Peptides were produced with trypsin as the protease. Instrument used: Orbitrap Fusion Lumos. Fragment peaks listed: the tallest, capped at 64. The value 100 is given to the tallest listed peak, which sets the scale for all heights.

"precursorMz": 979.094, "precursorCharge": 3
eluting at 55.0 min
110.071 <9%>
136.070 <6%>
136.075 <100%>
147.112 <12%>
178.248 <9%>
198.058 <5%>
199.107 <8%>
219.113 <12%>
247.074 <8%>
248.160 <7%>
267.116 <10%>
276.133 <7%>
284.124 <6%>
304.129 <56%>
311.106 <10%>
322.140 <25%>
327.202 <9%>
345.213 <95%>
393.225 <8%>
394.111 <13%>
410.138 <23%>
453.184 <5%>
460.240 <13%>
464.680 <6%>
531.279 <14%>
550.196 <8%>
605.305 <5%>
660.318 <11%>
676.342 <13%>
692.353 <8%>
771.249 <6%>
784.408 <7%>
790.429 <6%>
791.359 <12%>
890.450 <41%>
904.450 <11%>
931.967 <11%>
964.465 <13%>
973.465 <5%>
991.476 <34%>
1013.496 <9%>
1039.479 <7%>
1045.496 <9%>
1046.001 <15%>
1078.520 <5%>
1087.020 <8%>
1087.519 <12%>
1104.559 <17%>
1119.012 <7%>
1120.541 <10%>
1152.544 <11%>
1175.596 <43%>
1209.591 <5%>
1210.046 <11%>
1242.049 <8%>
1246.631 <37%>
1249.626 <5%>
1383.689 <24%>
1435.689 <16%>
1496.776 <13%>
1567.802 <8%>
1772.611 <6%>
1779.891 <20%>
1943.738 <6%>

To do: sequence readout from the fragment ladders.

Precursor record: m/z 979.094 | charge 3+ | neutral mass 2934.260 Da.

y ladder, starting at 19.018 for water plus a proton, read from the C-terminus:
y1 147.112: +128.094 = K
y2 248.160: +101.048 = T
y3 345.213: +97.053 = P
y4 460.240: +115.027 = D
y5 531.279: +71.039 = A
y6 660.318: +129.039 = E
y7 791.359: +131.041 = M
y8 904.450: +113.091 = L/I
y9 991.476: +87.026 = S
y10 1104.559: +113.083 = L/I
y11 1175.596: +71.037 = A
y12 1246.631: +71.035 = A
y13 1383.689: +137.058 = H
y14 1496.776: +113.087 = L/I
y15 1567.802: +71.026 = A
y17 1779.891: +212.089 = a gap, perhaps D + P
The gap from the last y ion to the whole peptide (MH+) is 1155.38, which corresponds to an unassigned stretch

Reading from the N-terminal end, the b series starts at a proton (1.007):
b? 322.140: +321.133 = an unassigned stretch
b? 453.184: +131.044 = M

Given the precursor mass, the b ion at 453.184 and the y ion at 1779.891 break bonds that are 703.20 apart: an unassigned stretch

These steps get as far as <gap 321.133>M<gap 703.20><gap 212.089>ALHAALSLMEADPTK, leaving the gaps open. Leu and Ile weigh the same, so both are written L.

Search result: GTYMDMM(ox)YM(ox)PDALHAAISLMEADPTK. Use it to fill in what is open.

The gap of 321.133 is GTY, calculated 321.132.
The gap of 703.20 is DMM(ox)YM(ox), calculated 703.202.
The gap of 212.089 is PD, calculated 212.080.
Peptide mass: 2934.262 Da (calculated).

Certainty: highly likely
Runners-up: GTYMDM(ox)MYM(ox)PDALHAAISLMEADPTK [less likely]
What each peak is (best match): 147.11 y1, 248.16 y2, 345.21 y3, 460.24 y4, 531.28 y5, 660.32 y6, 791.36 y7, 904.45 y8, 991.48 y9, 1104.56 y10, 1175.60 y11, 1246.63 y12, 1383.69 y13, 692.35 y13^2, 1496.78 y14, 1567.80 y15, 784.41 y15^2, 1779.89 y17, 890.45 y17^2, 1045.50 y19^2, 1119.01 y20^2, 1242.05 y22^2, 322.14 b3, 453.18 b4, 327.20 y3-18, 973.47 y9-18, 1013.50 y19-64^2, 1087.02 y20-64^2, 1210.05 y22-64^2, 304.13 b3-18, 550.20 b5-18, 199.11 int(PT), 247.07 int(MD), 284.12 int(PDA), 311.11 int(M(ox)Y), 393.23 int(ALHA), 394.11 int(DMM(ox)), 410.14 int(YMD), 605.31 int(PDALHA), 110.07 Imm-H, 136.08 Imm-Y, 1046.00 y19^2 iso1, 1087.52 y20-64^2 iso1